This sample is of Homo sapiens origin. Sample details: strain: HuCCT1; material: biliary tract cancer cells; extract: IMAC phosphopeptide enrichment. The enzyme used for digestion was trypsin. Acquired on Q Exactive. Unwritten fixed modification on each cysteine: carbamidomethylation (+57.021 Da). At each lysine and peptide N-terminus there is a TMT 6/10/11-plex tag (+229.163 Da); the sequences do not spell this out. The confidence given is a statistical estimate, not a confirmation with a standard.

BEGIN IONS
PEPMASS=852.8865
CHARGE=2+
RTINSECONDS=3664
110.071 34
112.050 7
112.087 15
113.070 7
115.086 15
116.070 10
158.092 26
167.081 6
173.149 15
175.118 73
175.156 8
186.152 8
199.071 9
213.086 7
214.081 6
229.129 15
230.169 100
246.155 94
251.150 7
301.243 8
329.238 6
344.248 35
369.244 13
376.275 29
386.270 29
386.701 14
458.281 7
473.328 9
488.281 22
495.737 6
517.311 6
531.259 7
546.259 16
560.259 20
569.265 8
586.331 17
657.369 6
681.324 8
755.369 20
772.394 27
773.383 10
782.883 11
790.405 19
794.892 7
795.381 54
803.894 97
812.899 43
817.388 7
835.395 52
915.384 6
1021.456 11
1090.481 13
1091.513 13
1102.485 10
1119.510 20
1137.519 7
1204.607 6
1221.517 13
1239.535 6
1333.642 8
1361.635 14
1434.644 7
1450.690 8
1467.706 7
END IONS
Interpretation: RMS[+79.9663]ADMSEIEAR (99%)
PTMs: phosphorylation on S3 | Theoretical neutral mass: 1703.7575 Da | Intensity explained: 56% | Cleavages seen: 7 of 11 | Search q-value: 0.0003 | Organism: Homo sapiens
Assignments: 112.087 = immonium R-NH3, 158.092 = y1-NH3, 175.118 = y1, 229.129 = y2-NH3, 230.169 = whole tag, 246.155 = y2, 386.270 = b1, 488.281 = y4, 495.737 = b7-H3PO4++, 517.311 = b2, 560.259 = b8-H3PO4++, 586.331 = b3-H3PO4, 657.369 = b4-H3PO4, 681.324 = b10-H3PO4++, 772.394 = b5-H3PO4, 803.894 = p-H3PO4++, 817.388 = y7-H2O, 835.395 = y7, 1021.456 = y9, 1090.481 = y10-H3PO4, 1119.510 = b8-H3PO4, 1221.517 = y11-H3PO4, 1361.635 = b10-H3PO4